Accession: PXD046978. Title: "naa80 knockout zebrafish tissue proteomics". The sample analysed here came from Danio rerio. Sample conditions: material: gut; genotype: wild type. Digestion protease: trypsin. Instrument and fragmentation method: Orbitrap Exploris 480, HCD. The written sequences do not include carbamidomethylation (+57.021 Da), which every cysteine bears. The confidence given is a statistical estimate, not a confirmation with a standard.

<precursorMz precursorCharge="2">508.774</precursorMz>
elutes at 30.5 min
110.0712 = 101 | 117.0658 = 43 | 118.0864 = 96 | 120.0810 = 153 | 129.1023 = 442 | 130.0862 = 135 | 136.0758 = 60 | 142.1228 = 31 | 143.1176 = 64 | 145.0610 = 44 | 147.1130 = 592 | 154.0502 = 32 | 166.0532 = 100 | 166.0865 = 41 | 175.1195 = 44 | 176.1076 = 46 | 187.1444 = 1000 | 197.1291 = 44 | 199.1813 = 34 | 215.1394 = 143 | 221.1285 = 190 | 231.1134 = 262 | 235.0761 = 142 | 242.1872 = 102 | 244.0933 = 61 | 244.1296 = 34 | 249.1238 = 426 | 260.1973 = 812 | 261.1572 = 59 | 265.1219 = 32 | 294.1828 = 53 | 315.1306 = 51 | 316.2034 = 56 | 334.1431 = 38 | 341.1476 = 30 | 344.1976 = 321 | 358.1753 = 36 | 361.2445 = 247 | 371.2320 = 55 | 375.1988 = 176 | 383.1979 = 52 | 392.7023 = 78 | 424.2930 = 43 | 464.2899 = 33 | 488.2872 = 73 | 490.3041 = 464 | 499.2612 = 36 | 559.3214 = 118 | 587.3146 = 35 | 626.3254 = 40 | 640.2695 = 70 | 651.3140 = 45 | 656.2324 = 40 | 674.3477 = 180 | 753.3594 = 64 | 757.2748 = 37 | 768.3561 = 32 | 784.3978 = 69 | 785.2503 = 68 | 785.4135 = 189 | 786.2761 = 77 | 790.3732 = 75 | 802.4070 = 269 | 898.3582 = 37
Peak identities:
y1 +K: 147.1130
y2 +N: 261.1572
y3 +N: 375.1988
y4 +I: 488.2872
y5 +A: 559.3214
y6 +D: 674.3477
y7 +Q: 802.4070
b2 +TI: 215.1394
y1-H2O: 129.1023
y1-NH3: 130.0862
y2-NH3: 244.1296
y3-NH3: 358.1753
y7-H2O: 784.3978
y7-H2O 2+: 392.7023
b2-H2O: 197.1291
a2: 187.1444
internal QDA: 315.1306
Top candidate: TIQDAINNK [near certain, 99%]
Formula: C42H73N13O16
Calculated mass: 1015.5298 Da
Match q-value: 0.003
Protein: Xanthine dehydrogenase/oxidase (xdh, E7F022)
Order not shown by the fragments: T1-I2